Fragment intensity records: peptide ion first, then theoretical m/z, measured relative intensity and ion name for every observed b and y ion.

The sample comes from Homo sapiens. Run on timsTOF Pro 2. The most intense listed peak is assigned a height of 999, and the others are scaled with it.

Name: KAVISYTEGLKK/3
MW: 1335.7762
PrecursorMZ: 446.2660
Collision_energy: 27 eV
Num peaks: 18
223.160 999 y4++
275.208 51 y2
299.208 913 b3
338.205 879 y6++
388.292 514 y3
412.292 303 b4
445.313 737 y4
446.742 200 b8++
463.253 588 y8++
499.324 891 b5
569.329 457 y10++
574.356 502 y5
662.387 645 b6
675.404 811 y6
838.467 348 y7
925.499 508 y8
949.499 342 b9
1038.583 457 y9

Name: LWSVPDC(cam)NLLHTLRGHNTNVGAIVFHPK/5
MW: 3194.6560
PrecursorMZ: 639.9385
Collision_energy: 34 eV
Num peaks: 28
244.166 677 y2
300.171 552 b2
314.184 789 y5++
370.726 486 y6++
381.224 545 y3
387.203 526 b3
486.271 933 b4
528.293 848 y4
583.324 158 b5
627.361 999 y5
668.329 848 b11++
698.351 447 b6
740.445 539 y6
811.482 664 y7
853.446 749 b14++
868.504 657 y8
881.956 559 b15++
950.486 381 b16++
967.572 552 y9
999.543 933 y18++
1007.507 375 b17++
1056.085 79 y19++
1081.615 401 y10
1085.508 421 b9
1182.663 480 y11
1228.616 375 b22++
1296.706 158 y12
1549.783 421 b13

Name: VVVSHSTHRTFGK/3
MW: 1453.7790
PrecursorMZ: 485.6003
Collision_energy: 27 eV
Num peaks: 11
385.245 360 b4
467.249 353 y8++
535.778 345 y9++
579.294 463 y10++
608.352 349 y5
628.828 999 y11++
678.363 37 y12++
745.410 261 y6
846.458 441 y7
933.490 558 y8
1157.581 180 y10

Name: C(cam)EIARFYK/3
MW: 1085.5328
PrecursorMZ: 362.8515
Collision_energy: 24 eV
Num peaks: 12
290.081 312 b2
307.176 268 y4++
310.176 179 y2
342.695 324 y5++
389.189 125 b6++
399.237 999 y6++
463.758 263 y7++
470.721 243 b7++
613.346 197 y4
684.383 830 y5
777.371 166 b6
797.467 222 y6

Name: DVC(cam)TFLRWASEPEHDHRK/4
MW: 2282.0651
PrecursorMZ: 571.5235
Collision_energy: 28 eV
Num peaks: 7
346.683 351 y5++
440.273 92 y3
555.300 339 y4
567.768 999 y9++
618.795 447 b10++
692.359 355 y5
918.454 401 y7

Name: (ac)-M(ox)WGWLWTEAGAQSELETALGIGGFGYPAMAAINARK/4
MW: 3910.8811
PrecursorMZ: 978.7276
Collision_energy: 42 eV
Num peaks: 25
488.294 248 y4
521.795 894 y10++
603.327 999 y11++
631.837 478 y12++
672.415 155 y6
705.372 832 y13++
733.882 577 y14++
743.452 645 y7
762.393 726 y15++
818.935 695 y16++
847.446 769 y17++
874.493 465 y8
903.988 899 y18++
939.506 502 y19++
990.030 645 y20++
1042.583 589 y10
1054.552 627 y21++
1111.094 478 y22++
1175.615 472 y23++
1219.131 403 y24++
1283.160 695 y25++
1347.189 509 y27++
1382.708 627 y28++
1497.753 292 y30++
1636.863 285 y16

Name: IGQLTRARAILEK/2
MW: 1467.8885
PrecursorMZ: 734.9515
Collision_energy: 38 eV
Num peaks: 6
669.404 999 b6
729.462 822 y6
800.499 203 y7
896.542 407 b8
956.600 212 y8
1298.790 407 y11

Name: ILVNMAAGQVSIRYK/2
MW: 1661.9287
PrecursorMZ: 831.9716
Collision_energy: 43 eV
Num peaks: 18
227.175 807 b2
326.244 999 b3
440.287 629 b4
466.277 814 y3
571.327 807 b5
579.361 696 y4
642.364 414 b6
666.393 799 y5
713.401 444 b7
765.462 703 y6
770.423 821 b8
898.482 503 b9
950.542 807 y8
1021.579 733 y9
1092.616 814 y10
1223.656 629 y11
1337.699 281 y12
1436.768 733 y13

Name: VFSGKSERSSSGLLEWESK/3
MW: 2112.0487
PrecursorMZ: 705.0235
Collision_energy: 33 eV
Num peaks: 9
363.187 277 y3
549.267 87 y4
678.309 165 y5
782.902 267 b15++
861.936 219 y15++
875.942 279 b16++
904.477 194 y7
933.963 999 y17++
983.979 271 b18++

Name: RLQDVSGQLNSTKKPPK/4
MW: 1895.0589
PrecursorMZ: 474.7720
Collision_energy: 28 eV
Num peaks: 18
341.218 409 y3
398.251 302 b3
450.269 323 y8++
469.313 367 y4
506.811 384 y9++
513.278 999 b4
570.840 405 y10++
597.408 103 y5
599.351 371 y11++
612.346 120 b5
642.867 278 y12++
699.378 203 b6
714.384 360 b13++
756.400 306 b7
785.488 446 y7
875.484 38 b16++
899.531 220 y8
1012.615 343 y9